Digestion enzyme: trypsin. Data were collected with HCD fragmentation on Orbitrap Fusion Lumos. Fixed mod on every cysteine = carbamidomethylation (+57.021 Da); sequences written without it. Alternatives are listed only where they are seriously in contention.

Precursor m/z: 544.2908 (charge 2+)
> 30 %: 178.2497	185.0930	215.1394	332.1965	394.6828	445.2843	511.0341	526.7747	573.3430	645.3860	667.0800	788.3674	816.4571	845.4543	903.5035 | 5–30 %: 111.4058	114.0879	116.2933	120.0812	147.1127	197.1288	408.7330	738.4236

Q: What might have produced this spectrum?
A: ELNSAQIGQK
Estimated probability: 0.99

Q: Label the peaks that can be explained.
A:
- y1, 147.11
- y3, 332.20
- y4, 445.28
- y5, 573.34
- y8, 845.45
- a2, 215.14

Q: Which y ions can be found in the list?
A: y1, y3, y4, y5 and y8.

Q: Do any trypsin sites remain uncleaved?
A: No missed sites.

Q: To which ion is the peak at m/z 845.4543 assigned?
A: You are looking at y8 at m/z 845.4543, which corresponds to the last 8 residues (NSAQIGQK), charge 1+.